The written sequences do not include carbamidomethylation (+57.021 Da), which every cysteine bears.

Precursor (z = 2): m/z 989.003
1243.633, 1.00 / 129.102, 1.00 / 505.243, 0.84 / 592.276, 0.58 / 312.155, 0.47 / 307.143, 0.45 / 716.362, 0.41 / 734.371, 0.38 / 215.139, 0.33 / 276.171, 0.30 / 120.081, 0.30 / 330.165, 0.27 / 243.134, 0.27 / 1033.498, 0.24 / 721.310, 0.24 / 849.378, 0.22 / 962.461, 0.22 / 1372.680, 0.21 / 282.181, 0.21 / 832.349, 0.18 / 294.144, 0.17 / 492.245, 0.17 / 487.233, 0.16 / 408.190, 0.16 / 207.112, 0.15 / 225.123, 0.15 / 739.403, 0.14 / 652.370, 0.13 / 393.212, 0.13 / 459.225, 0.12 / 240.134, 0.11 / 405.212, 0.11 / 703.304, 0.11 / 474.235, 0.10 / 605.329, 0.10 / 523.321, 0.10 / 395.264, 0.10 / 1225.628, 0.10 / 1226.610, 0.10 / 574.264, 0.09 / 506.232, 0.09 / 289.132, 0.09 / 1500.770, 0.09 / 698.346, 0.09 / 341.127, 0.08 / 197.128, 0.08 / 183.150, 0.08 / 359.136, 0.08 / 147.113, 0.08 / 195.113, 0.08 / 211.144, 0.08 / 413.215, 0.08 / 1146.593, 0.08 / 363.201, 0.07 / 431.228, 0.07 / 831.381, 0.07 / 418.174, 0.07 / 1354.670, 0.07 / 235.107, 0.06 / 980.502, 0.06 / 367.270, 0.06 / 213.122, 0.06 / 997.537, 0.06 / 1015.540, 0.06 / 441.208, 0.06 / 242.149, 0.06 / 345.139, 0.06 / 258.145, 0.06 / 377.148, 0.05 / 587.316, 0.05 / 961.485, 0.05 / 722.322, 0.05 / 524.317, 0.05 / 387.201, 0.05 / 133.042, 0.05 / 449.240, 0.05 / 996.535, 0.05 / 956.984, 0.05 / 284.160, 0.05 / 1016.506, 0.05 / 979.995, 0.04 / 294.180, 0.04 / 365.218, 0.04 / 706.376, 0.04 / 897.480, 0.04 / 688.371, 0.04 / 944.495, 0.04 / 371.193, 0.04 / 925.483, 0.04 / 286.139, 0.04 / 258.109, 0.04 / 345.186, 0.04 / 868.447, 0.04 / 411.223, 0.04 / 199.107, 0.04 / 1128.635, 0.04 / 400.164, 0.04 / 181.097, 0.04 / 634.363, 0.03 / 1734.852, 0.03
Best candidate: ELSFKEPLALQESPTCK
Conf.: very strong, 99%
Modified residues: only the fixed ones | Bonds covered: 13 of 16 | Measured neutral mass: 1975.991 Da
Peak assignments: 147.11 y1 +K, 307.14 y2 +C, 408.19 y3 +T, 505.24 y4 +P, 592.28 y5 +S, 849.38 y7 +QE, 962.46 y8 +L, 1033.50 y9 +A, 1243.63 y11 +PL, 1372.68 y12 +E, 1500.77 y13 +K, 243.13 b2 +EL, 330.17 b3 +S, 605.33 b5 +FK, 734.37 b6 +E, 1015.54 b9 +PLA, 1128.64 b10 +L, 129.10 y1-H2O, 289.13 y2-H2O, 487.23 y4-H2O, 574.26 y5-H2O, 703.30 y6-H2O, 832.35 y7-NH3, 1225.63 y11-H2O, 1226.61 y11-NH3, 1354.67 y12-H2O, 225.12 b2-H2O, 312.16 b3-H2O, 459.23 b4-H2O, 587.32 b5-H2O, 716.36 b6-H2O, 997.54 b9-H2O, 215.14 a2, 706.38 a6, 980.00 parent-H2O++, 181.10 int PT-H2O, 183.15 int PL-CO, 199.11 int PT, 207.11 int SF-CO, 211.14 int PL, 235.11 int SF, 240.13 int KE-H2O, 242.15 int LQ, 258.11 int QE, 258.15 int KE, 276.17 int FK, 282.18 int PLA, 286.14 int SPT, 341.13 int PTC-H2O, 345.14 int QES, 359.14 int PTC, 363.20 int SFK, 371.19 int LQE, 387.20 int FKE-H2O, 395.26 int PLAL, 405.21 int FKE, 411.22 int EPLA, 492.25 int SFKE, 523.32 int PLALQ, 652.37 int PLALQE, 120.08 imm F, 133.04 imm C(cam), 980.50 parent-H2O++ 13C

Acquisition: Experimental condition: run type: standard. Fragmentation = HCD. Origin: chemical peptide synthesis.